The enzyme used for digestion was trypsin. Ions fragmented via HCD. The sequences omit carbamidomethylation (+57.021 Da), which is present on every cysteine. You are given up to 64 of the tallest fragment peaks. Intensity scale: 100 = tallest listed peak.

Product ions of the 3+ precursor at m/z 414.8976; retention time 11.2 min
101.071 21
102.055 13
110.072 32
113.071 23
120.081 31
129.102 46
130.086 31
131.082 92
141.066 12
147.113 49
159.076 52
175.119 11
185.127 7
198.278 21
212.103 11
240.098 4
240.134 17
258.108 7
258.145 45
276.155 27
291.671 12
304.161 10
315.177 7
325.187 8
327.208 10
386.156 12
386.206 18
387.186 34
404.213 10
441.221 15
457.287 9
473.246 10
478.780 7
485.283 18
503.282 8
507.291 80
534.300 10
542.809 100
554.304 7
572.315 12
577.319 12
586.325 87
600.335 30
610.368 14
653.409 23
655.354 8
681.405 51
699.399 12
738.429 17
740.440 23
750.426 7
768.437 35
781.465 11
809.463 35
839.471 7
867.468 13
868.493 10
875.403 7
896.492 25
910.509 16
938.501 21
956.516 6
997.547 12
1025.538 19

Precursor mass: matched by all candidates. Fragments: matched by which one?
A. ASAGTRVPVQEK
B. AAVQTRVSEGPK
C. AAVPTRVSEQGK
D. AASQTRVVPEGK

Final answer: A, ASAGTRVPVQEK. Matches among the b and y ions: 12 for A, 2 for B, 2 for C and 4 for D.

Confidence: high
Matched peaks: y(1) +K = 147.113, y(2) +E = 276.155, y(3) +Q = 404.213, y(4) +V = 503.282, y(5) +P = 600.335, y(6) +V = 699.399, y(8)²⁺ +TR = 478.780, y(9)²⁺ +G = 507.291, y(10)²⁺ +A = 542.809, y(11)²⁺ +S = 586.325, b(2) +AS = 159.076, b(9) = 839.471, y(1)-H2O = 129.102, y(1)-NH3 = 130.086, y(2)-H2O = 258.145, y(3)-H2O = 386.206, y(3)-NH3 = 387.186, y(10)-NH3²⁺ = 534.300, y(11)-H2O²⁺ = 577.319, b(2)-H2O = 141.066, b(3)-H2O = 212.103, a(2) = 131.082, int(QE-H2O) = 240.098, int(QE) = 258.108, int(GTR) = 315.177, int(PVQ) = 325.187, imm. Q = 101.071, imm. E = 102.055